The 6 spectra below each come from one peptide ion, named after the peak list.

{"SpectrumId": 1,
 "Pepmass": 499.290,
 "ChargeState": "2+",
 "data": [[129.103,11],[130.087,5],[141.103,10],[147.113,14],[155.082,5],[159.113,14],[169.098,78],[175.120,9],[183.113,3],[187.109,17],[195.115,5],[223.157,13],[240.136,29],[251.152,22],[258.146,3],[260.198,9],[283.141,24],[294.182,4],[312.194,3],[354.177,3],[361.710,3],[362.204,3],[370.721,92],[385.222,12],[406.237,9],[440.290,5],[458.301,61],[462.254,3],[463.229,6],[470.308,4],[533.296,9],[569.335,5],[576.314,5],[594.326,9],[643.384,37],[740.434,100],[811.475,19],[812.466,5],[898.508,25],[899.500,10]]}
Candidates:
* VSAPGQPTIK	firm
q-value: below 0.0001
Ions assigned: 147.113 -> y1, 260.198 -> y2, 458.301 -> y4, 643.384 -> y6, 740.434 -> y7, 370.721 -> y7(2+), 811.475 -> y8, 406.237 -> y8(2+), 898.508 -> y9, 187.109 -> b2, 258.146 -> b3, 129.103 -> y1-18, 130.087 -> y1-17, 440.290 -> y4-18, 569.335 -> y5-17, 362.204 -> y7-17(2+), 169.098 -> b2-18, 240.136 -> b3-18, 159.113 -> a2, 155.082 -> internal PG, 283.141 -> internal PGQ, 294.182 -> internal PTI-18, 312.194 -> internal PTI, 354.177 -> internal APGQ, 594.326 -> internal PGQPTI

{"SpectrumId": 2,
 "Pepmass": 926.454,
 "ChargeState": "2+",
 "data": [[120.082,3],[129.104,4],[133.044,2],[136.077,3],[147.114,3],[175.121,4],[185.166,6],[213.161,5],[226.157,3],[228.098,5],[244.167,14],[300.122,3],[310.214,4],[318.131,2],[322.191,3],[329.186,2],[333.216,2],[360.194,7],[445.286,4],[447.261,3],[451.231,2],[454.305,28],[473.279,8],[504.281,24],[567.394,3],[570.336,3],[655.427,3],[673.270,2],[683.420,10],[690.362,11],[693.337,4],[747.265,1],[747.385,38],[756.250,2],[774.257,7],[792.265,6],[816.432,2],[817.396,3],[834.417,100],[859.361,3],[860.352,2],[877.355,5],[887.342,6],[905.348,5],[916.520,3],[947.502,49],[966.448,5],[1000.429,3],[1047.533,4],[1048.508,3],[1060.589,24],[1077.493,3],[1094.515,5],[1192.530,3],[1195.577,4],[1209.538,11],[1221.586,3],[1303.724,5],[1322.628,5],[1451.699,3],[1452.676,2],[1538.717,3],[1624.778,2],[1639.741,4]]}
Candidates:
* IVTSEIDQC[+57.0215]LNQEFR	good
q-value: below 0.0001
Ions assigned: 175.121 -> y1, 322.191 -> y2, 451.231 -> y3, 693.337 -> y5, 966.448 -> y7, 1094.515 -> y8, 1209.538 -> y9, 1322.628 -> y10, 1538.717 -> y12, 1639.741 -> y13, 213.161 -> b2, 1077.493 -> y8-17, 1192.530 -> y9-17, 185.166 -> a2, 120.082 -> immonium F, 133.044 -> immonium C(cam)

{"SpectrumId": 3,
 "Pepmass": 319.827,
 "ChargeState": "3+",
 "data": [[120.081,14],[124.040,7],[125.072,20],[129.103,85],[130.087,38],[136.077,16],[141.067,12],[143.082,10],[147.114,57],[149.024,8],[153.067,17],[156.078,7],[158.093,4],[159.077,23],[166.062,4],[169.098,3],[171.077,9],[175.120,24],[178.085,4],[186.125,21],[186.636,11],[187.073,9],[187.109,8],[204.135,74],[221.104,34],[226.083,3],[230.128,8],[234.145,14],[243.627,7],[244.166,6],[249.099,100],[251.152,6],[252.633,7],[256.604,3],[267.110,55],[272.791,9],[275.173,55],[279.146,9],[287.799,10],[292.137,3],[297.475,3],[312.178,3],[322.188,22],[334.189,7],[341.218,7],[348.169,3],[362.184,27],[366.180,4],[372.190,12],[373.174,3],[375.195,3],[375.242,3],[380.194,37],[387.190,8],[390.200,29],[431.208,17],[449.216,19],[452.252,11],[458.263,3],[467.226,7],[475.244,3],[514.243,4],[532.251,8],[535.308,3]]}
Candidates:
* EHLSTDAGK	firm
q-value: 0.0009
From protein: Sterol carrier protein 2 (SCP2, Q9FMN0)
Ions assigned: 147.114 -> y1, 204.135 -> y2, 275.173 -> y3, 390.200 -> y4, 267.110 -> b2, 380.194 -> b3, 467.226 -> b4, 129.103 -> y1-18, 130.087 -> y1-17, 186.125 -> y2-18, 187.109 -> y2-17, 372.190 -> y4-18, 373.174 -> y4-17, 249.099 -> b2-18, 362.184 -> b3-18, 449.216 -> b4-18, 159.077 -> internal DA-28, 187.073 -> internal DA, 251.152 -> internal HL

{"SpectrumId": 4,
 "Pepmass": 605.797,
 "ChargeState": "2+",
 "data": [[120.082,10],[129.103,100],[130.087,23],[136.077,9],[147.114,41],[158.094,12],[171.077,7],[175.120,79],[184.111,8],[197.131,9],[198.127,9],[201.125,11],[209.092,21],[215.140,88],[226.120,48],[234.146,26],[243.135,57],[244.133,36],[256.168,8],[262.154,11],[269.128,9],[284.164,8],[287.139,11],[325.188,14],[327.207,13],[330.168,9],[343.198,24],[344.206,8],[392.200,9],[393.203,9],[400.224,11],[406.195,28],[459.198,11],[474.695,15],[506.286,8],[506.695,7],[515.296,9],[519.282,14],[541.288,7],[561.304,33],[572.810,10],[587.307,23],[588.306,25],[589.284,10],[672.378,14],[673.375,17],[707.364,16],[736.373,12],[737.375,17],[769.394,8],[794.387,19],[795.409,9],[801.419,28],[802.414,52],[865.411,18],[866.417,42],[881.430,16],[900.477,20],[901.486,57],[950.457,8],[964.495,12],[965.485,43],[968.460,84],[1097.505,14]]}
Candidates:
* LESSSTSIGDSK	firm
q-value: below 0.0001
Ions assigned: 147.114 -> y1, 234.146 -> y2, 406.195 -> y4, 519.282 -> y5, 707.364 -> y7, 794.387 -> y8, 881.430 -> y9, 968.460 -> y10, 1097.505 -> y11, 243.135 -> b2, 330.168 -> b3, 129.103 -> y1-18, 130.087 -> y1-17, 588.306 -> y6-18, 589.284 -> y6-17, 950.457 -> y10-18, 215.140 -> a2

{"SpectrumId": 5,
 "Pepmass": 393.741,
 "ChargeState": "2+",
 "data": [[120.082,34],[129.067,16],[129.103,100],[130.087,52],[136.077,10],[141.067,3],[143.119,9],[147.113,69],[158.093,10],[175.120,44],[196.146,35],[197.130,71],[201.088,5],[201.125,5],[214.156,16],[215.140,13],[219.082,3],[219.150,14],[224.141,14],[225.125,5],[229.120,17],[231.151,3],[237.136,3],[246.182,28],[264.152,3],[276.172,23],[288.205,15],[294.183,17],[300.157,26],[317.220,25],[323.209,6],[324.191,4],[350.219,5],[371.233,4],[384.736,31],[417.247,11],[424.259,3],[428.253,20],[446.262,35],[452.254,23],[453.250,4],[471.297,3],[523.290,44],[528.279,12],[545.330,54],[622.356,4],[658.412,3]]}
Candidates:
* QIVEAVK	firm
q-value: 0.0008
Ions assigned: 147.113 -> y1, 246.182 -> y2, 317.220 -> y3, 446.262 -> y4, 545.330 -> y5, 658.412 -> y6, 129.103 -> y1-18, 130.087 -> y1-17, 428.253 -> y4-18, 224.141 -> b2-18, 225.125 -> b2-17, 323.209 -> b3-18, 324.191 -> b3-17, 452.254 -> b4-18, 523.290 -> b5-18, 622.356 -> b6-18, 214.156 -> a2, 384.736 -> p-18(2+), 201.088 -> internal EA, 201.125 -> internal VE-28, 229.120 -> internal VE, 300.157 -> internal VEA

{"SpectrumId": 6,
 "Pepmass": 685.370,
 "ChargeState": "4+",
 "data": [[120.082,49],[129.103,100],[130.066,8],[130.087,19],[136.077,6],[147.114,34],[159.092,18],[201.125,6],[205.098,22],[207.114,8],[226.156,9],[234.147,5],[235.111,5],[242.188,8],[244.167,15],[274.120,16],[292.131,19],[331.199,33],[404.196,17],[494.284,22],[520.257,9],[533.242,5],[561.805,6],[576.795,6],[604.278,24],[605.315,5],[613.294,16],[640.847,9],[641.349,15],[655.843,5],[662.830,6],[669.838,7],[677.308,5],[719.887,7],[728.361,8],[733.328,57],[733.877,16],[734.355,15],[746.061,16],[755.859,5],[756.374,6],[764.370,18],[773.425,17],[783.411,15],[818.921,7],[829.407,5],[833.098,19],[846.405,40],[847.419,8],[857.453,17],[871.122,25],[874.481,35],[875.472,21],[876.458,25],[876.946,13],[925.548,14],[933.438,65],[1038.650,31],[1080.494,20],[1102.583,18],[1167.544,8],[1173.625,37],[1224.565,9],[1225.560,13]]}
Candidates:
* KLFDERPHVSAWVADITSRPSAQK	good
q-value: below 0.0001
From protein: Glutathione S-transferase F6 (GSTF6, P42760)
Ions assigned: 147.114 -> y1, 773.425 -> y7, 874.481 -> y8, 494.284 -> y9(2+), 1102.583 -> y10, 1173.625 -> y11, 833.098 -> y22(3+), 242.188 -> b2, 561.805 -> b9(2+), 605.315 -> b10(2+), 640.847 -> b11(2+), 733.877 -> b12(2+), 783.411 -> b13(2+), 818.921 -> b14(2+), 876.458 -> b15(2+), 129.103 -> y1-18, 130.087 -> y1-17, 857.453 -> y8-17, 120.082 -> immonium F, 159.092 -> immonium W

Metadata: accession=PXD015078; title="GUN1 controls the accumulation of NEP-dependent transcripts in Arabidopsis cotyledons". Source species: Arabidopsis thaliana. enzyme=trypsin. Mass spectrometer: Q Exactive.